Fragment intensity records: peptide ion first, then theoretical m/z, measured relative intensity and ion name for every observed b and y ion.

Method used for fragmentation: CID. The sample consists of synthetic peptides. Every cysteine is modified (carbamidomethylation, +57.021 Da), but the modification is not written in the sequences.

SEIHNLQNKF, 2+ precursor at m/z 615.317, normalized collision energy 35
217.082 14 b2+
291.138 14 b5++
294.181 12 y2+
325.187 1 y5++
330.166 5 b3+
347.680 2 b6++
382.208 1 y6++
408.224 19 y3+
411.709 2 b7++
450.738 61 y7++
467.225 32 b4+
468.730 8 b8++
507.280 100 y8++
532.778 36 b9++
536.283 14 y4+
571.801 3 y9++
581.268 25 b5+
649.367 16 y5+
694.352 40 b6+
763.410 51 y6+
822.410 63 b7+
900.469 36 y7+
936.453 46 b8+
1013.553 7 y8+
1064.548 5 b9+

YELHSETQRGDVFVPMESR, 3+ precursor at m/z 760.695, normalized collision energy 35
262.151 12 y2+
272.132 3 b4++
293.113 10 b2+
310.147 6 y5++
380.169 3 b6++
391.194 3 y3+
406.197 4 b3+
433.215 5 y7++
522.234 3 y4+
540.263 12 y9++
543.256 16 b4+
601.283 7 b10++
619.287 53 y5+
630.288 11 b5+
646.824 13 y11++
658.797 21 b11++
708.331 43 b12++
718.355 32 y6+
761.378 1 y13++
781.865 34 b13++
825.899 11 y14++
860.378 17 b7+
865.424 14 y7+
869.415 100 y15++
964.492 20 y8+
988.437 7 b8+
994.486 40 y17++
1009.967 9 b17++
1053.484 68 b18++
1079.519 3 y9+
1136.541 4 y10+
1144.538 5 b9+
1201.560 7 b10+
1292.642 2 y11+
1316.587 1 b11+
1661.792 1 b14+

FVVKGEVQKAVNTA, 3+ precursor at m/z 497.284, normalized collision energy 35
191.103 6 y2+
247.144 37 b2+
266.168 6 b5++
302.177 1 y6++
305.146 4 y3+
330.689 2 b6++
346.213 4 b3+
366.206 10 y7++
380.224 8 b7++
415.740 2 y8++
444.253 19 b8++
474.307 11 b4+
475.251 6 y5+
480.261 17 y9++
508.300 4 b9++
531.329 1 b5+
543.819 10 b10++
572.820 3 y11++
593.353 73 b11++
603.346 7 y6+
622.354 99 y12++
650.375 100 b12++
660.372 15 b6+
671.888 5 y13++
700.898 100 b13++
731.405 3 y7+
759.440 10 b7+
830.473 1 y8+
887.499 6 b8+
959.516 1 y9+
1016.537 1 y10+

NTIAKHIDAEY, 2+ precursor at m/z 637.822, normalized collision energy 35
182.081 1 y1+
216.098 10 b2+
311.124 12 y2+
329.182 9 b3+
333.190 1 b6++
374.169 1 y6++
382.161 5 y3+
389.732 1 b7++
400.219 5 b4+
438.217 4 y7++
447.246 8 b8++
473.735 6 y8++
482.764 9 b9++
497.188 3 y4+
528.314 3 b5+
530.277 19 y9++
547.285 100 b10++
580.801 12 y10++
610.272 4 y5+
665.373 1 b6+
747.331 12 y6+
778.457 19 b7+
875.426 13 y7+
893.484 16 b8+
946.463 34 y8+
964.521 17 b9+
1059.547 14 y9+
1093.564 4 b10+

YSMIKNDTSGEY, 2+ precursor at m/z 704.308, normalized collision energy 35
251.103 8 b2+
311.124 2 y2+
368.145 5 y3+
369.186 1 b6++
382.143 15 b3+
426.700 1 b7++
455.177 8 y4+
457.199 1 y8++
477.223 3 b8++
495.227 27 b4+
513.741 1 y9++
520.740 1 b9++
549.250 3 b10++
556.225 8 y5+
579.261 22 y10++
613.772 100 b11++
622.777 3 y11++
623.322 8 b5+
671.252 3 y6+
737.365 6 b6+
785.295 13 y7+
852.392 13 b7+
913.390 65 y8+
953.440 24 b8+
1026.474 28 y9+
1040.472 21 b9+
1097.493 15 b10+
1157.514 19 y10+
1226.536 22 b11+
1244.546 4 y11+

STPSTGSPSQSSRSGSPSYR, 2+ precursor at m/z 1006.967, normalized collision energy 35
338.182 5 y2+
373.172 1 b4+
425.214 2 y3+
522.267 33 y4+
542.263 1 y10++
606.292 4 y11++
609.299 17 y5+
666.321 29 y6+
698.334 30 y13++
702.821 3 b15++
741.850 20 y14++
746.337 3 b16++
753.353 38 y7+
770.361 26 y15++
794.864 2 b17++
802.358 1 b9+
820.885 4 y16++
909.454 9 y8+
912.927 100 y18++
930.416 5 b10+
963.451 26 y19++
996.486 5 y9+
1017.448 5 b11+
1083.518 6 y10+
1104.480 1 b12+
1260.582 25 b13+
1347.614 11 b14+
1395.661 6 y13+
1404.635 14 b15+
1491.667 17 b16+
1539.715 3 y15+
1588.720 3 b17+
1640.762 1 y16+
1675.752 7 b18+
1838.815 13 b19+

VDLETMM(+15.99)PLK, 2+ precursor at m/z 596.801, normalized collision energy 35
215.103 13 b2+
260.197 2 y2+
318.166 1 y5++
328.187 14 b3+
357.250 42 y3+
433.212 3 y7++
457.229 26 b4+
489.754 54 y8++
504.285 25 y4+
547.267 7 y9++
558.277 11 b5+
635.326 33 y5+
689.317 11 b6+
736.373 100 y6+
836.353 31 b7+
865.416 61 y7+
933.406 4 b8+
978.500 43 y8+
1046.490 29 b9+
1093.527 9 y9+

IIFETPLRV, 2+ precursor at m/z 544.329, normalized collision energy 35
227.175 26 b2+
274.187 2 y2+
293.190 1 y5++
357.711 1 y6++
374.244 5 b3+
387.271 1 y3+
431.245 18 y7++
484.324 29 y4+
485.790 16 b8++
487.787 2 y8++
503.286 7 b4+
585.372 23 y5+
604.334 9 b5+
701.387 1 b6+
714.414 17 y6+
814.471 1 b7+
861.483 100 y7+
970.572 1 b8+
974.567 2 y8+

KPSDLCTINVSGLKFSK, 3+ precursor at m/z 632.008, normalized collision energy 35
191.110 1 y3++
226.155 4 b2+
234.145 4 y2+
255.158 1 y4++
313.187 1 b3+
340.211 2 y6++
351.168 1 b6++
381.213 10 y3+
383.727 13 y7++
401.692 2 b7++
428.214 4 b4+
433.261 10 y8++
458.234 3 b8++
490.282 14 y9++
509.308 7 y4+
515.255 10 b9++
541.298 7 b5+
546.824 7 y10++
564.790 17 b10++
597.348 6 y11++
608.306 6 b11++
622.392 8 y5+
636.816 1 b12++
677.363 7 y12++
679.414 26 y6+
701.329 10 b6+
733.905 6 y13++
757.406 2 b14++
766.446 75 y7+
791.419 6 y14++
802.376 21 b7+
830.940 10 b15++
865.514 27 y8+
883.461 100 y16++
915.460 18 b8+
979.557 35 y9+
1029.503 17 b9+
1092.641 2 y10+
1128.572 4 b10+
1193.689 1 y11+
1215.604 1 b11+
1272.625 1 b12+
1353.719 1 y12+
1385.709 2 b13+
1466.804 1 y13+

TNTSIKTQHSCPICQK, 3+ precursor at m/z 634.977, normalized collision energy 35
216.098 12 b2+
218.105 1 y3++
275.171 1 y2+
317.146 4 b3+
323.173 1 y5++
323.182 1 b6++
403.188 1 y6++
404.178 2 b4+
435.202 8 y3+
446.704 3 y7++
506.265 10 b9++
515.234 16 y8++
517.262 4 b5+
548.286 3 y4+
549.781 17 b10++
579.263 3 y9++
645.339 34 y5+
645.357 34 b6+
678.322 2 b12++
693.834 32 y11++
734.864 4 b13++
746.404 2 b7+
750.377 24 y12++
793.893 71 y13++
805.370 22 y6+
814.880 7 b14++
844.416 100 y14++
874.463 6 b8+
878.909 6 b15++
892.402 29 y7+
901.438 4 y15++
1011.522 6 b9+
1029.460 4 y8+
1098.554 1 b10+
1157.519 1 y9+
1258.567 2 y10+
1258.584 2 b11+
1386.662 1 y11+
1628.752 1 b14+

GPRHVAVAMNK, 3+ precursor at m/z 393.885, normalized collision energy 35
131.081 1 y2++
147.113 4 y1+
155.081 1 b2+
156.095 1 b3++
224.624 5 b4++
232.120 1 y4++
261.156 5 y2+
274.159 43 b5++
281.655 4 y5++
309.677 100 b6++
311.183 4 b3+
317.173 3 y6++
359.211 32 b7++
366.707 10 y7++
435.237 1 y8++
448.242 33 b4+
460.250 13 b9++
463.233 36 y4+
513.287 2 y9++
517.272 16 b10++
547.310 11 b5+
561.814 1 y10++
562.302 63 y5+
618.347 10 b6+
633.339 30 y6+
717.415 2 b7+
732.407 2 y7+
788.453 1 b8+
869.466 1 y8+
919.493 1 b9+

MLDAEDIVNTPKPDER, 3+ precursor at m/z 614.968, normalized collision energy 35
175.119 1 y1+
245.132 6 b2+
304.162 5 y2+
360.159 3 b3+
371.198 1 y6++
421.722 1 y7++
431.196 2 b4+
478.743 1 y8++
516.241 1 y4+
528.278 3 y9++
560.238 2 b5+
584.820 2 y10++
642.333 6 y11++
644.336 1 y5+
664.332 1 b12++
675.265 1 b6+
706.854 10 y12++
712.858 1 b13++
742.373 12 y13++
770.372 5 b14++
788.349 1 b7+
799.886 100 y14++
856.429 18 y15++
887.418 1 b8+
956.480 1 y8+
1001.461 1 b9+
1055.548 1 y9+
1102.509 1 b10+
1327.656 1 b12+

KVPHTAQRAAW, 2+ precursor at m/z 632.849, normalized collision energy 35
205.097 1 y1+
228.171 1 b2+
276.134 1 y2+
282.169 1 b5++
316.169 1 y5++
325.223 1 b3+
347.171 1 y3+
351.688 1 y6++
381.716 1 b7++
402.212 1 y7++
462.282 3 b4+
470.741 9 y8++
495.286 2 b9++
503.272 3 y4+
519.267 100 y9++
530.804 15 b10++
563.330 2 b5+
568.802 13 y10++
702.368 5 y6+
762.426 2 b7+
803.416 13 y7+
918.527 1 b8+
940.475 2 y8+
989.564 1 b9+
1037.528 21 y9+
1060.601 1 b10+
1136.596 1 y10+

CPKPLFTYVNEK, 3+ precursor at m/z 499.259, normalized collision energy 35
147.113 3 y1+
195.603 1 y3++
242.123 7 b4++
245.137 3 y4++
258.091 4 b2+
276.155 4 y2+
298.665 6 b5++
326.669 25 y5++
372.199 57 b6++
377.193 45 y6++
386.186 8 b3+
390.198 28 y3+
422.723 30 b7++
450.727 9 y7++
483.238 4 b4+
489.267 100 y4+
504.255 3 b8++
507.269 1 y8++
553.789 10 b9++
596.323 24 b5+
610.810 3 b10++
652.330 79 y5+
668.369 5 y11++
675.332 6 b11++
743.391 40 b6+
753.378 71 y6+
844.439 15 b7+
900.446 4 y7+
1007.502 2 b8+
1106.570 1 b9+
1110.583 1 y9+